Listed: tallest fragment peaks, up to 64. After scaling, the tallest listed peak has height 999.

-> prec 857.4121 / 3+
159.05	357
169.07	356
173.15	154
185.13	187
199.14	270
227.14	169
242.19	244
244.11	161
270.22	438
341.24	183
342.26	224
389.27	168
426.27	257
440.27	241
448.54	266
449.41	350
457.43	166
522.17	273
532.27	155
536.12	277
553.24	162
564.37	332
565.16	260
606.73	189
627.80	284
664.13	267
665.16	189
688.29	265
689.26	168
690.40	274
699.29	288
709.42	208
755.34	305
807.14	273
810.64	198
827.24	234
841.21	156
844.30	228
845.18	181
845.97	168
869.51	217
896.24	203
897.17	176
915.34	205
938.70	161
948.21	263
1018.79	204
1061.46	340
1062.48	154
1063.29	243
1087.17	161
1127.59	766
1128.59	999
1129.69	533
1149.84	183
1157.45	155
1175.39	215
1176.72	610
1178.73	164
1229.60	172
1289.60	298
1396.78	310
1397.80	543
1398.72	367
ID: M(+15.99)C(+57.02)LDQYSM(+15.99)LPATPWGVWEIIK (probable)
Chemical formula: C117H176N26O33S3 | Theoretical neutral mass: 2569.2055 Da | Error: +3.5 ppm | Cleavages seen: 8 of 20 | Taxon: Homo sapiens | Neutral mass: 2569.214 Da | Residues whose order the peaks leave open: M1-D4, S7-M8, P10-T12, P13-W14, G15-V16, W17-K21
Peak identities:
ion	m/z
imm W	159.05
y2-H2O+	242.19
b4+	536.12
y9++	564.37
b5+	664.13
y5+	688.29
y12++	699.29
y13++	755.34
b6+	827.24
y7+	844.30
b7-H2O+	896.24
b8+	1061.46
b8+ isotope	1062.48
y9+	1127.59
b9-NH3+	1157.45
y12+	1396.78

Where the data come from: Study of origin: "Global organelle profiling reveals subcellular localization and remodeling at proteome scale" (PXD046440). Species listed for the study: Homo sapiens and Human coronavirus OC43. Sample conditions: strain: HEK293; material: cells. enzyme=trypsin. Instrument = Orbitrap Fusion Lumos; fragmentation = HCD. MS2 resolution: low (0.5 m/z tolerance).